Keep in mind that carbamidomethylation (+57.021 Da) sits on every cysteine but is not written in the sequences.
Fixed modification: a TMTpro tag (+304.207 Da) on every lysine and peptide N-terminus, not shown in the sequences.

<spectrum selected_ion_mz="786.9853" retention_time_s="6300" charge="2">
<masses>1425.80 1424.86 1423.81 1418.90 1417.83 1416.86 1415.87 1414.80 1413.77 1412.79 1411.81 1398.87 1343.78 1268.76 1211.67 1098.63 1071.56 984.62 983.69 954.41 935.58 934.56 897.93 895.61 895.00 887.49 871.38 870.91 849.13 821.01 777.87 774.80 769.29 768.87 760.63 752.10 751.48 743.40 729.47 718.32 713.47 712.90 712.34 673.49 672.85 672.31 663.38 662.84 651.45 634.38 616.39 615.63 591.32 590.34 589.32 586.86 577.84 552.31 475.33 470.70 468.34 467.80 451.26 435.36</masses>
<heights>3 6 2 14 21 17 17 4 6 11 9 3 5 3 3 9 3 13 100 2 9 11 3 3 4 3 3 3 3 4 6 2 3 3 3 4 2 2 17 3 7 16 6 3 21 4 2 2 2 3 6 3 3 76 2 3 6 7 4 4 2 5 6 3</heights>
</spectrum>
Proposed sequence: GLDPLSALTLLR (near certain)
Chemical formula: C65[13C]7H126N16[15N]2O20; Calculated monoisotopic mass: 1571.9571 Da; Error: -0.7 ppm; Bond coverage: 6 of 11; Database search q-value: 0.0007; Stretches of unproven order: P4-S6, A7-L8, T9-L11
Interpreted peaks: 475.33 -> b2, 590.34 -> b3, 591.32 -> b3 M+1, 887.49 -> b6, 983.69 -> y9, 984.62 -> y9 M+1, 1071.56 -> b8, 1098.63 -> y10, 1211.67 -> y11, 1398.87 -> b11

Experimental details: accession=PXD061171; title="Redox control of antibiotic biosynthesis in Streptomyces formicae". The sample originates from Streptomyces formicae. Recorded for this sample: material: whole-cell biomass; medium: SFM agar; time: 5 days growth. The peptides come from proteins digested with trypsin. Fragmentation by CID; spectra measured on Orbitrap Eclipse. Expect fragment mass errors of up to 0.5 m/z.